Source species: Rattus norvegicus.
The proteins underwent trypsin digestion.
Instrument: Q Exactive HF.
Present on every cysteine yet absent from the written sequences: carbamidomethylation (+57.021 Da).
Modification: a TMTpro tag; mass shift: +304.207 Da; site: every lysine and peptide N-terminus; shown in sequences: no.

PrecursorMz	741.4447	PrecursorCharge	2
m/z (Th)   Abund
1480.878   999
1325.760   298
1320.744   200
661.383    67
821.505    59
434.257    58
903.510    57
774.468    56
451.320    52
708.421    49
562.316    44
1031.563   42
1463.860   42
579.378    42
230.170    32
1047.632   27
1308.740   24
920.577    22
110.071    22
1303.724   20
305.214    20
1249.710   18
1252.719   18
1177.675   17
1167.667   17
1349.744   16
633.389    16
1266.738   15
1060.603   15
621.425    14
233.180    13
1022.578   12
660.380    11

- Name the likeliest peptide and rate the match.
  EQVLEQK (almost certain, 99%)

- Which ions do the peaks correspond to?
  whole tag (305.214) | b1 (434.257) | y1 (451.320) | b2 (562.316) | y2 (579.378) | a3 (633.389) | b3 (661.383) | y3 (708.421) | b4 (774.468) | y4 (821.505) | b5 (903.510) | y5 (920.577) | b6 (1031.563)

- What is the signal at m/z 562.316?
  Ion: b2. m/z: 562.316. Corresponds to the first 2 residues (EQ), charge 1+.

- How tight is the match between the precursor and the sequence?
  Theoretical m/z 741.4446; mass error +0.1 ppm.

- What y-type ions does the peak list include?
  y1, y2, y3, y4 and y5.

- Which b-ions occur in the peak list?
  b1, b2, b3, b4, b5 and b6.